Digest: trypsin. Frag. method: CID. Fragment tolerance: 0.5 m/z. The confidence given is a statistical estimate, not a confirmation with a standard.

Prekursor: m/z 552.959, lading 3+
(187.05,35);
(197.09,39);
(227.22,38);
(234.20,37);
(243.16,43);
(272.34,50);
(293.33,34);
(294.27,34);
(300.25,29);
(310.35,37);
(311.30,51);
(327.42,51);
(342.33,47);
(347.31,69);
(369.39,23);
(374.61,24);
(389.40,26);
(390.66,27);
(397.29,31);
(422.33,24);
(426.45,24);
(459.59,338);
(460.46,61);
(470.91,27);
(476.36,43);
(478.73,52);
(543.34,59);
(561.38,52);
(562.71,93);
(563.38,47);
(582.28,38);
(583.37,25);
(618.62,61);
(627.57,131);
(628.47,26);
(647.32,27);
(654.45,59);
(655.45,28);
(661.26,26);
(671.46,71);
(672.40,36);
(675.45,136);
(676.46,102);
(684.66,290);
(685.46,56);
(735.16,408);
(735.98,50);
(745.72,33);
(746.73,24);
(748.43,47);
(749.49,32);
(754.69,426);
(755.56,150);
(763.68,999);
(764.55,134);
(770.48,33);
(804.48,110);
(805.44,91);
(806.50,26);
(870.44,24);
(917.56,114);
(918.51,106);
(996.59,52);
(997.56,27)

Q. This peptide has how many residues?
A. It contains 15 residues.

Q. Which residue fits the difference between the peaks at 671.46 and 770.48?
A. The observed gap, 99.02, agrees with the residue mass of valine (V), 99.07.

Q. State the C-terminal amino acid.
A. The residue is lysine (K).

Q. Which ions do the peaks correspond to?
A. 234.20 = y_2+, 347.31 = y_3+, 543.34 = y_5+, 671.46 = y_6+, 770.48 = y_7+, 996.59 = y_9+, 562.71 = y_10++, 627.57 = y_11++, 684.66 = y_12++, 735.16 = y_13++, 763.68 = y_14++, 661.26 = b_6+, 675.45 = y_12-H2O++, 754.69 = y_14-H2O++, 672.40 = y_6+ M+1, 997.56 = y_9+ M+1

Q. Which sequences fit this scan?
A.
#1 MGTNEKPEVQPVISK - almost certain, 99%